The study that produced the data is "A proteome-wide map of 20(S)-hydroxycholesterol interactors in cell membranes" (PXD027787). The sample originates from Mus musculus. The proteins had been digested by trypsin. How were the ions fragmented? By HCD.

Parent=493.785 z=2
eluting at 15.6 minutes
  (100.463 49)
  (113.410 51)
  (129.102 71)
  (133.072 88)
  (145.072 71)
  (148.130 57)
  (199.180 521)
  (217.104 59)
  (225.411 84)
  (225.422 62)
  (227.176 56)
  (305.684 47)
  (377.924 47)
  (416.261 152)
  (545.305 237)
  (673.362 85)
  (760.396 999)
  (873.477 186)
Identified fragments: 760.396 (y7) | 199.180 (a2) | 545.305 (y5) | 873.477 (y8) | 416.261 (y4) | 673.362 (y6) | 227.176 (b2)
Sequences that fit:
#1 ILSQEALGR (confidence 0.99)
Modified residues: none
Calculated mass: 985.5556 Da
Backbone bonds with an ion: 5 of 8
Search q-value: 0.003
Termini: one end was not made by the enzyme
Order not shown by the fragments: A6-R9